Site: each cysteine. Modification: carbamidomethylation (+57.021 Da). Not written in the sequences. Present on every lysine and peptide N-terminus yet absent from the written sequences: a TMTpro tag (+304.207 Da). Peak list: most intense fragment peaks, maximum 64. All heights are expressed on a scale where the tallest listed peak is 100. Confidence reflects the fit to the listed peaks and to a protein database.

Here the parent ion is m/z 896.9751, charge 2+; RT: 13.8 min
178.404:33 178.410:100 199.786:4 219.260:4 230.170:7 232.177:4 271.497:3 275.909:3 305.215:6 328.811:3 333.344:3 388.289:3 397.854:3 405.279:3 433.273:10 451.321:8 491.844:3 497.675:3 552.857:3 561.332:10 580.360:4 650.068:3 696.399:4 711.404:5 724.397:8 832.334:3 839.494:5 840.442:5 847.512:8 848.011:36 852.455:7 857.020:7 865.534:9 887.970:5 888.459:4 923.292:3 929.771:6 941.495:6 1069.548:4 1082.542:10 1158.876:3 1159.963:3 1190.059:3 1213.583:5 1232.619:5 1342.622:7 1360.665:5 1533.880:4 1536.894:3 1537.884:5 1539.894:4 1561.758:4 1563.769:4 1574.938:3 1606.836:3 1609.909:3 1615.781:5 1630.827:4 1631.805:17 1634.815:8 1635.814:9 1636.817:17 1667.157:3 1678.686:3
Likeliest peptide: QQYQTEMEK - high, 99%
Mods: only the fixed ones; Formula: C65[13C]14H127N15[15N]4O25S; Precursor mass error: +1.9 ppm; Share of listed intensity explained: 25%; Protein match: Golgin subfamily A member 4 (GOLGA4, Q13439); Residues: 636-644; Precursor neutral mass: 1791.936 Da
Fragment assignments:
- b_6+, 1082.542
- b_1+, 433.273
- b_2+, 561.332
- y_1+, 451.321
- b_3+, 724.397
- b_8+, 1342.622
- b_4+, 852.455
- cleaved tag, 305.215
- y_5+, 941.495
- b_7+, 1213.583
- y_4+, 840.442
- y_8+, 1360.665
- y_7+, 1232.619
- y_3+, 711.404
- p-H2O++, 887.970
- y_2+, 580.360
- y_6+, 1069.548
- p-NH3++, 888.459
- a_3+, 696.399
- a_1+, 405.279

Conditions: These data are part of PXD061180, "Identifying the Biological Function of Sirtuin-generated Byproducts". Sample: Homo sapiens. Sample details: strain: HCT116; material: cell lysate; extract: soluble fraction after 48-58 °C heat gradient; multiplexed treatments: water control, O-acetyl-ADP-ribose, ADP-ribose, nicotinamide, NAD, AMP (1 mM each). Protease for the digest: trypsin. Instrument used: Orbitrap Fusion Lumos. Fragmentation used: HCD.